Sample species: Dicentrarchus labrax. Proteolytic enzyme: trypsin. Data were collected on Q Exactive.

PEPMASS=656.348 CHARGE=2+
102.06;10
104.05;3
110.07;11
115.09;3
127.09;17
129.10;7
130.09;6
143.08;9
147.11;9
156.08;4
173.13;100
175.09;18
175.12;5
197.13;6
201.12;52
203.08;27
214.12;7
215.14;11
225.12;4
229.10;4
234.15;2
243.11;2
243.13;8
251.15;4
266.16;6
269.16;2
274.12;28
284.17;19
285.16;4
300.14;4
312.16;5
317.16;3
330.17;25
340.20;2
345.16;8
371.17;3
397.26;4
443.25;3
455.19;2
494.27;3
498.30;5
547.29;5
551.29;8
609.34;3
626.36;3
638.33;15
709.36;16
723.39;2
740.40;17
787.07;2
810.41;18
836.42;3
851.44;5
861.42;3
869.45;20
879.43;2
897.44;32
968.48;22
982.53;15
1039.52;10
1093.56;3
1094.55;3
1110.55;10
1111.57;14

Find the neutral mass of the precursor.
Result 1310.681 Da; calc: (m/z − 1.00728) × 2.

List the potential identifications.
SLELENQTLHK
Reliability: 99%

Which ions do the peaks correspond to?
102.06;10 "imm(E)"
104.05;3 "?"
110.07;11 "imm(H)"
115.09;3 "?"
127.09;17 "?"
129.10;7 "y1-H2O"
130.09;6 "y1-NH3"
143.08;9 "?"
147.11;9 "y1"
156.08;4 "?"
173.13;100 "a2"
175.09;18 "?"
175.12;5 "?"
197.13;6 "int TL-H2O"
201.12;52 "b2"
203.08;27 "?"
214.12;7 "?"
215.14;11 "int TL"
225.12;4 "int LE-H2O"
229.10;4 "?"
234.15;2 "?"
243.11;2 "int NQ"
243.13;8 "int LE"
251.15;4 "int LH"
266.16;6 "y2-H2O"
269.16;2 "?"
274.12;28 "?"
284.17;19 "y2"
285.16;4 "?"
300.14;4 "?"
312.16;5 "b3-H2O"
317.16;3 "?"
330.17;25 "b3"
340.20;2 "?"
345.16;8 "?"
371.17;3 "?"
397.26;4 "y3"
443.25;3 "b4"
455.19;2 "?"
494.27;3 "?"
498.30;5 "y4"
547.29;5 "y9-H2O^2+"
551.29;8 "?"
609.34;3 "y5-NH3"
626.36;3 "y5"
638.33;15 "?"
709.36;16 "?"
723.39;2 "?"
740.40;17 "y6"
787.07;2 "?"
810.41;18 "?"
836.42;3 "?"
851.44;5 "y7-H2O"
861.42;3 "?"
869.45;20 "y7"
879.43;2 "?"
897.44;32 "?"
968.48;22 "?"
982.53;15 "y8"
1039.52;10 "?"
1093.56;3 "y9-H2O"
1094.55;3 "y9-NH3"
1110.55;10 "?"
1111.57;14 "y9"

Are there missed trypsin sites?
None.

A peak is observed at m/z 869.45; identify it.
That's y7 at m/z 869.45, in other words the last 7 residues (ENQTLHK), charge 1+.